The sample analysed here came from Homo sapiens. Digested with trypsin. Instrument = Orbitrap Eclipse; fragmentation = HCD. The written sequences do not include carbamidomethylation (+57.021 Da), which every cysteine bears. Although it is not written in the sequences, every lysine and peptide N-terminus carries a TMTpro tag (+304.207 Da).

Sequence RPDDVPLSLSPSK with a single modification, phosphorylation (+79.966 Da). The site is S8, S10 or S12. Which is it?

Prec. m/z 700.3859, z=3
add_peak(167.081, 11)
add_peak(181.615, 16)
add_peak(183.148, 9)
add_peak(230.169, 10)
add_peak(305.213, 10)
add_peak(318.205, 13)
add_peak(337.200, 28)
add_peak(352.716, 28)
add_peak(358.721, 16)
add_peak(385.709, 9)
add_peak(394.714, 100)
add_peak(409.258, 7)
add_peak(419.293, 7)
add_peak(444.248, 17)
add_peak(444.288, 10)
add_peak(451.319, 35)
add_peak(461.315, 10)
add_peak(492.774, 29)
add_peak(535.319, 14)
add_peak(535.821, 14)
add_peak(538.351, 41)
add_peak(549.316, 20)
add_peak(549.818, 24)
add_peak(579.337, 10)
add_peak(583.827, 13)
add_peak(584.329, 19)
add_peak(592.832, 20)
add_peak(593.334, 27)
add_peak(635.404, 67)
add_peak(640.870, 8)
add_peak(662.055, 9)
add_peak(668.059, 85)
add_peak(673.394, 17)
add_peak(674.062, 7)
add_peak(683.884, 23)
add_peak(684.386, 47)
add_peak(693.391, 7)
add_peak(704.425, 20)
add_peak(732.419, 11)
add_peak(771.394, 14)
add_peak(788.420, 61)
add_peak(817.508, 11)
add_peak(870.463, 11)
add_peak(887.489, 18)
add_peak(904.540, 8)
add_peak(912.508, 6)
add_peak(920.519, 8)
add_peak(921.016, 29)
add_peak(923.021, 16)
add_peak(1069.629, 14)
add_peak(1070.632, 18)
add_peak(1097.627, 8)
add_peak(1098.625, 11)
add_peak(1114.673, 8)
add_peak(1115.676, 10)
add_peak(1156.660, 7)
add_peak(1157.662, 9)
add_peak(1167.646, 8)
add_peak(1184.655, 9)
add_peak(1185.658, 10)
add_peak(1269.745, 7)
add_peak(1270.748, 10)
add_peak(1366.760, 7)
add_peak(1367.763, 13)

Result: site S10, RPDDVPLSLS[Phospho]PSK. Judged by b8++ at 592.832 and b8 at 1184.655, the fit is to S10 and not to S8. What is seen for y3++ at 318.205, y2 at 538.351 and y3 at 635.404 fits S10 and does not fit S12.

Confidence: almost certain
Explained peaks: intact tag 305.213 | y3++ 318.205 | b3++ 337.200 | y4-H3PO4++ 352.716 | b4-H2O++ 385.709 | b4++ 394.714 | y5-H3PO4++ 409.258 | b5++ 444.248 | y1 451.319 | b1 461.315 | b6++ 492.774 | y2 538.351 | b7++ 549.316 | b7++ isotope 549.818 | b8-H2O++ 583.827 | b8++ 592.832 | b8++ isotope 593.334 | y3 635.404 | b3 673.394 | b10-H3PO4++ 683.884 | y4-H3PO4 704.425 | y11++ 771.394 | b4 788.420 | y5-H3PO4 817.508 | b5-NH3 870.463 | b5 887.489 | y6-H3PO4 904.540 | a7 1069.629 | a7 isotope 1070.632 | b7 1097.627 | y8-H3PO4 1114.673 | y8-H3PO4 isotope 1115.676 | a8 1156.660 | a8 isotope 1157.662 | b8 1184.655 | b8 isotope 1185.658 | b10-H3PO4 1366.760